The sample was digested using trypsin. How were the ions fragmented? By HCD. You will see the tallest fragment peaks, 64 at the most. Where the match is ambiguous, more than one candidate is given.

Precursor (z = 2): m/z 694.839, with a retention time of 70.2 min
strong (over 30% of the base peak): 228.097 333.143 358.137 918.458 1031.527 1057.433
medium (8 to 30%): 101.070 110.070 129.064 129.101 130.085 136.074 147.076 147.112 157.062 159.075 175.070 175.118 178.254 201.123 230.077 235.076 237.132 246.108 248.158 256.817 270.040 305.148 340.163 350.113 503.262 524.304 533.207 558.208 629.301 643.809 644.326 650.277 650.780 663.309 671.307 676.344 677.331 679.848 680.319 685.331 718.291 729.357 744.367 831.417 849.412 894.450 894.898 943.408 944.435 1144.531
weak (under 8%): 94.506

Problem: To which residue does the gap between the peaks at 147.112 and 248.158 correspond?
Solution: The difference is 101.046, which corresponds to threonine (T), residue mass 101.048.

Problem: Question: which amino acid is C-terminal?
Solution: Lysine, K.

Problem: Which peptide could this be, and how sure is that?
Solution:
1) NDQISSGYYITK, 99%

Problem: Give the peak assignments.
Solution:
101.070 immonium Q
129.101 y1-H2O
130.085 y1-NH3
136.074 immonium Y
147.112 y1
230.077 b2
248.158 y2
358.137 b3
524.304 y4
629.301 y11-NH3++
831.417 y7
918.458 y8
1031.527 y9

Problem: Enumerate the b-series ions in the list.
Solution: b2 and b3.

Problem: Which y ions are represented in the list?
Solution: y1, y2, y4, y7, y8 and y9.

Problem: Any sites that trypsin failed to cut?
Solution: No, none.